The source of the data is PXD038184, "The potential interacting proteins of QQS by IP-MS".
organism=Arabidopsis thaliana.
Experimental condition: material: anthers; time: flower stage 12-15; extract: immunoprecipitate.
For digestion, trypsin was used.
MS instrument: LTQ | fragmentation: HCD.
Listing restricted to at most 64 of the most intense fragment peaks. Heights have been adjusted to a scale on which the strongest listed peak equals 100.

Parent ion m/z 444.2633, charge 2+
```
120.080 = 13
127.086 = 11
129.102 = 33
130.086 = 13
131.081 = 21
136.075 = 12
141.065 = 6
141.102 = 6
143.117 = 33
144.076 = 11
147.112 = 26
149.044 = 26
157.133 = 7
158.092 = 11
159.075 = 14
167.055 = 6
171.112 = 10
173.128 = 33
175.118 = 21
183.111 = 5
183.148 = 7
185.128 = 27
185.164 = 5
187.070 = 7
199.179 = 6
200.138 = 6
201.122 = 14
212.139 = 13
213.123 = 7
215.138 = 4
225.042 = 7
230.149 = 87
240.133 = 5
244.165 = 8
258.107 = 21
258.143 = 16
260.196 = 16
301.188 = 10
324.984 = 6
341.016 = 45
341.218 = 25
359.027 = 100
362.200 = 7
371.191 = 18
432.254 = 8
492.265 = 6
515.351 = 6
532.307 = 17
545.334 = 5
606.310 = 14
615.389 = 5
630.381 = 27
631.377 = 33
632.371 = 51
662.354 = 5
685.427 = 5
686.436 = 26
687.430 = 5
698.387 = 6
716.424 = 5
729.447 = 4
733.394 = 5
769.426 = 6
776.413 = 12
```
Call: (+57.02)-TVDAALIK
Est. probability: 85%
Close rivals: none found
Elemental formula: C39H70N10O13
Precursor mass error: -0.4 ppm
Explained intensity: 30%
Bonds covered: 5 of 7
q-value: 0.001
Order taken from the database: A4-L6
Annotation: y1 +K at 147.11, y2 +I at 260.20, y5 +AAL at 515.35, y6 +D at 630.38, y7 +V at 729.45, b1 +(+57.02)-T at 159.08, b2 +V at 258.14, y1-H2O at 129.10, y1-NH3 at 130.09, b2-H2O at 240.13, a1 at 131.08, a2 at 230.15, internal-DAA at 258.11, internal-DAAL at 371.19